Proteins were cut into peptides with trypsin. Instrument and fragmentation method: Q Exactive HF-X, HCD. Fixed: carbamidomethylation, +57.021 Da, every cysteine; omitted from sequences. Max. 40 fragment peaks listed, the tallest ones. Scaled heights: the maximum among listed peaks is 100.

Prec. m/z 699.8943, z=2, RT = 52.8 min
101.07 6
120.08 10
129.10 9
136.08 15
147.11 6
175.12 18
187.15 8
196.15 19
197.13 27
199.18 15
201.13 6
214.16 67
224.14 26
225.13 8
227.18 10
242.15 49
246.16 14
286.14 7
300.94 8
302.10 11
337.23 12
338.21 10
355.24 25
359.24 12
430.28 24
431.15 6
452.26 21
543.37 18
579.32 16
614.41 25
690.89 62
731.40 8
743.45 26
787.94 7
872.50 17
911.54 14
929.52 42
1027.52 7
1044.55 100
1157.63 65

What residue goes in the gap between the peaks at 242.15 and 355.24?
The difference is 113.09, which corresponds to leucine or isoleucine (L/I), residue mass 113.08.

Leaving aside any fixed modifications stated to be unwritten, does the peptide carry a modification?
Yes, as follows: deamidation on N4.

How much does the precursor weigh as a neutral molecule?
Multiplying (m/z − 1.00728) by 2 gives a neutral mass of 1397.774 Da.

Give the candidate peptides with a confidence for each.
QLLN(+0.98)GEEALALAR, 99%

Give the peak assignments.
101.07  a1
175.12  y1
199.18  int(LL-CO)
214.16  a2
224.14  b2-H2O
225.13  b2-NH3
227.18  int(LL)
242.15  b2
246.16  y2
286.14  int(LN(+0.98)G)
302.10  int(N(+0.98)GE)
337.23  b3-H2O
338.21  b3-NH3
355.24  b3
359.24  y3
430.28  y4
431.15  int(N(+0.98)GEE)
452.26  b4-H2O
543.37  y5
579.32  y11++
614.41  y6
690.89  precursor-H2O++
743.45  y7
872.50  y8
929.52  y9
1027.52  y10-NH3
1044.55  y10
1157.63  y11